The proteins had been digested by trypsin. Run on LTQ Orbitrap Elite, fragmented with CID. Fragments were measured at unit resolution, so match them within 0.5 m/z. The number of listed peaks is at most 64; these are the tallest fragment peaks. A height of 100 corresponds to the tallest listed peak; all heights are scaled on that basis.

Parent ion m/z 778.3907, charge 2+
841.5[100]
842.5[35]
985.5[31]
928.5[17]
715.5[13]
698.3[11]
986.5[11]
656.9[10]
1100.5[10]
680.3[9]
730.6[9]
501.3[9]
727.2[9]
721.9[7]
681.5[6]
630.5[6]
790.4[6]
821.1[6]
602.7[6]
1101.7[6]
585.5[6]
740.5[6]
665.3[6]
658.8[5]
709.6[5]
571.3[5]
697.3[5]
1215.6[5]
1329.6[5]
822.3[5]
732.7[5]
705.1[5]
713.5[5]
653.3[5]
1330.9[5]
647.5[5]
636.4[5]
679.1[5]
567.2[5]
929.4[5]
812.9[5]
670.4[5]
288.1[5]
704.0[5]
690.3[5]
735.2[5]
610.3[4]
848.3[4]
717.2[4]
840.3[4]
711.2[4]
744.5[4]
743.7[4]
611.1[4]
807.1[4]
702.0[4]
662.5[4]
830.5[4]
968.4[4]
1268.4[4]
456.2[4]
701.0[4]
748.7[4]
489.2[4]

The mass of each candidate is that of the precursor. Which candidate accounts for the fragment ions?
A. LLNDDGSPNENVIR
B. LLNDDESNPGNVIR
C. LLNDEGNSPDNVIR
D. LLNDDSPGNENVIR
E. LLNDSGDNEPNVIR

A
Match counts for b and y ions: 16 for A, 11 for B, 11 for C, 13 for D and 12 for E.

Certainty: 0.99
Ion assignments: b4 456.2, y4 501.3, b5 571.3, b6-H2O 610.3, y5 630.5, y12^2 665.3, b7-H2O 697.3, b7-NH3 698.3, b7 715.5, y13^2 721.9, y6 744.5, y7 841.5, y7 iso1 842.5, y8 928.5, y8 iso1 929.4, y9-NH3 968.4, y9 985.5, y9 iso1 986.5, y10 1100.5, y10 iso1 1101.7, y11 1215.6, y12 1329.6